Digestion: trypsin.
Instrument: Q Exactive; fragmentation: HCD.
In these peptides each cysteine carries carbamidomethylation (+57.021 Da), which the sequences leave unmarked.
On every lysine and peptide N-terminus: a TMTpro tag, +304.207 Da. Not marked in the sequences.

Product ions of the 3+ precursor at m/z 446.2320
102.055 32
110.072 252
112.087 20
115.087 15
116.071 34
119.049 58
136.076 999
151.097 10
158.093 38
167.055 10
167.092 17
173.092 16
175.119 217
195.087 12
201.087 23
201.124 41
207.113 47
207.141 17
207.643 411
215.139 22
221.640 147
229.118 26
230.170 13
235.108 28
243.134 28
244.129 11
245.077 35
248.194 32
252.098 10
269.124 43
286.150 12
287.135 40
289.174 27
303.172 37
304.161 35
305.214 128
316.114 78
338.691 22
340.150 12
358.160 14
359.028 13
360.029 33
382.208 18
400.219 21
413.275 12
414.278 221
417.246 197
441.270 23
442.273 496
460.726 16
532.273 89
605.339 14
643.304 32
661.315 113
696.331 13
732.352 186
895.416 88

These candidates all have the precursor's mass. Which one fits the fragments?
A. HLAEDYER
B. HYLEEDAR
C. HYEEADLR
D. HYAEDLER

It's D: HYAEDLER.

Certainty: 99%
Fragment annotation: imm. E = 102.055 | imm. H = 110.072 | imm. R-NH3 = 112.087 | imm. Y = 136.076 | y1-NH3 = 158.093 | internal-AE-CO = 173.092 | y1 = 175.119 | internal-AE = 201.087 | internal-DL-CO = 201.124 | internal-YA-CO = 207.113 | internal-LE-CO = 215.139 | b1²⁺ = 221.640 | internal-DL = 229.118 | internal-YA = 235.108 | internal-LE = 243.134 | internal-ED = 245.077 | y2-H2O = 286.150 | y2-NH3 = 287.135 | b2²⁺ = 303.172 | y2 = 304.161 | tag ion = 305.214 | internal-AED = 316.114 | b3²⁺ = 338.691 | internal-EDL-H2O = 340.150 | internal-EDL = 358.160 | y3-NH3 = 400.219 | a1 = 414.278 | y3 = 417.246 | b1 = 442.273 | b5²⁺ = 460.726 | y4 = 532.273 | b2 = 605.339 | y5-H2O = 643.304 | y5 = 661.315 | y6 = 732.352 | y7 = 895.416